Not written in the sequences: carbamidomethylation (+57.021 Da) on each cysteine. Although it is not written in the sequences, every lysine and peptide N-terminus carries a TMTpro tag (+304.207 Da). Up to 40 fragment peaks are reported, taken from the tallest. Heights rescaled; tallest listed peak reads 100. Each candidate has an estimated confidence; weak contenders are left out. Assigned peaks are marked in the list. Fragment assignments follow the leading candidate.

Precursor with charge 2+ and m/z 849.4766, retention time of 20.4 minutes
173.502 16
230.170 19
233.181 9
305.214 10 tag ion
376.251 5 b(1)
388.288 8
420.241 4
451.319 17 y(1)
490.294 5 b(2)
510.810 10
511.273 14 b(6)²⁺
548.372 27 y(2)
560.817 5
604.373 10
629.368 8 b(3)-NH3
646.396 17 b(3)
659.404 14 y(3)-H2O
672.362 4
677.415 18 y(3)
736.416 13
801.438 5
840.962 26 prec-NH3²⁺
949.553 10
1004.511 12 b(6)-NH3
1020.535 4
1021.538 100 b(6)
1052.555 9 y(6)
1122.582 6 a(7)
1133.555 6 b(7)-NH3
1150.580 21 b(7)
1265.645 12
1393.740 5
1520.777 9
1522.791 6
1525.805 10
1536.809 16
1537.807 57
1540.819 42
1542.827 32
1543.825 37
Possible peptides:
#1 ANRPYDEPK, 0.99
Precursor mass error: -0.4 ppm
Matched intensity: 48%
Bond coverage: 6 of 8
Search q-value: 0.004
Source protein: Calretinin (Calb2, P47728)
Location: 143-151
Taxon: Rattus norvegicus
Precursor neutral mass: 1696.939 Da
Order taken from the database: P4-D6

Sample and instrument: Sample source (organism): Rattus norvegicus. Conditions of this sample: material: whole brain. The enzyme used for digestion was trypsin. MS/MS on Orbitrap Fusion, fragmentation by HCD.